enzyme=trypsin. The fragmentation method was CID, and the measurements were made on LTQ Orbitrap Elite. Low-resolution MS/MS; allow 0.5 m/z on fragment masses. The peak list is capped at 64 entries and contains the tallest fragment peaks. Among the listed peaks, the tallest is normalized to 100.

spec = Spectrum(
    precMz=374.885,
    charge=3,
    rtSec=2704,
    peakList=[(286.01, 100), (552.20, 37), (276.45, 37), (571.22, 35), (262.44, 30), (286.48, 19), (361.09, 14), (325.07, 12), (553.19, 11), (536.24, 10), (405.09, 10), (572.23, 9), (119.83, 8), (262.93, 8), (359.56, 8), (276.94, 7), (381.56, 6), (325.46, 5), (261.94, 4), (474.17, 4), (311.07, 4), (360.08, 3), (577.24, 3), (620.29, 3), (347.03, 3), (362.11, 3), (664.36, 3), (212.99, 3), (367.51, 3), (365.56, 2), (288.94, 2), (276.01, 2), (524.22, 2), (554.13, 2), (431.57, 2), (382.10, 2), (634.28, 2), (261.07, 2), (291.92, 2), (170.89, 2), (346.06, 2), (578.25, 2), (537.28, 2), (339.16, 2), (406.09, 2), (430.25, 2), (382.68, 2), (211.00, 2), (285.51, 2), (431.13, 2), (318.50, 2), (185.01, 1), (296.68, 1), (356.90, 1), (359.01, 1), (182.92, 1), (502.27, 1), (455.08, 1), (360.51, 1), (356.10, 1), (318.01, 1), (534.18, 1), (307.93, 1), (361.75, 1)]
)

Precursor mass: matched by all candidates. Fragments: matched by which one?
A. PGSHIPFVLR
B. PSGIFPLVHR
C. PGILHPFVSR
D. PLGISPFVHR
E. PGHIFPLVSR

Result: E, PGHIFPLVSR. A count of matched b and y ions gives 1 for A, 5 for B, 5 for C, 2 for D and 13 for E.

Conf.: 0.99
Ions assigned:
| m/z | ion |
|---|---|
| 261.94 | y2 |
| 276.45 | b5 2+ |
| 286.01 | y5 2+ |
| 325.07 | b6 2+ |
| 359.56 | y6 2+ |
| 361.09 | y3 |
| 381.56 | b7 2+ |
| 405.09 | b4 |
| 406.09 | b4 M+1 |
| 474.17 | y4 |
| 552.20 | b5 |
| 553.19 | b5 M+1 |
| 571.22 | y5 |
| 572.23 | y5 M+1 |